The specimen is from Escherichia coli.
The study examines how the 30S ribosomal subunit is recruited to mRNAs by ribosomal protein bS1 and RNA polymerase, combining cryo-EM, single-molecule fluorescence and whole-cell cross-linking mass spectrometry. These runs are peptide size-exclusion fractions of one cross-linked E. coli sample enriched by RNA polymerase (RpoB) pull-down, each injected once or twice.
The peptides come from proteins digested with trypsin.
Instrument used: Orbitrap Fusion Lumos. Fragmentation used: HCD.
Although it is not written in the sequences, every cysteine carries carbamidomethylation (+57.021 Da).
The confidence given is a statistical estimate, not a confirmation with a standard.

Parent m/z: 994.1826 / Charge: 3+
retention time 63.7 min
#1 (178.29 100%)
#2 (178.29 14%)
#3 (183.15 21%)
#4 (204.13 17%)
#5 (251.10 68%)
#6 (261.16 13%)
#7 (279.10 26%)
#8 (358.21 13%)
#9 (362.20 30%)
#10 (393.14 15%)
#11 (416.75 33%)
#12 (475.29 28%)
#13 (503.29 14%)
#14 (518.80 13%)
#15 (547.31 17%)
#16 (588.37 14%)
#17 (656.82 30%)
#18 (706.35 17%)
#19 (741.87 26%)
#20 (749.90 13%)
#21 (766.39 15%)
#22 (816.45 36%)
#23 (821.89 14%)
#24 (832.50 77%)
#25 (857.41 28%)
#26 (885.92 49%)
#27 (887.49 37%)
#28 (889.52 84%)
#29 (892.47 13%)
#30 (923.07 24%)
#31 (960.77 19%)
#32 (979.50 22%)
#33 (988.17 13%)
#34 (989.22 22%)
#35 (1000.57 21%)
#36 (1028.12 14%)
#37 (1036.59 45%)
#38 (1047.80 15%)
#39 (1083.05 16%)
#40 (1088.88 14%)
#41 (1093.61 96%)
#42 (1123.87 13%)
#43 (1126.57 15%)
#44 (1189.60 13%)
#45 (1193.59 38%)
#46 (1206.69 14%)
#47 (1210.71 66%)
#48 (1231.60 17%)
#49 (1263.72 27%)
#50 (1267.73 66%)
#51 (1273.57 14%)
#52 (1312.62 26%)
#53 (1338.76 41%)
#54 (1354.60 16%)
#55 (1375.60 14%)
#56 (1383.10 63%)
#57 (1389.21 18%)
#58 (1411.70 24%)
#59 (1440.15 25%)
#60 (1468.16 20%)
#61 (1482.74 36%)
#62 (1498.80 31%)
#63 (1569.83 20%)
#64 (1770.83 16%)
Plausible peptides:
* AQASTHGIGK[+27.9949]FADVACAGPLLAAELDALGK	likely, 80%
Marked peaks: y2 = 204.13, y5 = 503.29, b13++ = 656.82, b14++ = 706.35, b15++ = 741.87, y15++ = 749.90, b8 = 766.39, y8 = 816.45, b16++ = 821.89, b17++ = 857.41, b18++ = 885.92, y9 = 887.49, y18++ = 892.47, b10 = 979.50, precursor-H2O+++ = 988.17, y10 = 1000.57, b22++ = 1083.05, b11 = 1126.57, y12 = 1210.71, y13 = 1267.73, b13 = 1312.62, y14 = 1338.76, b28++ = 1389.21, b14 = 1411.70, b15 = 1482.74, y15 = 1498.80, y16 = 1569.83, b18 = 1770.83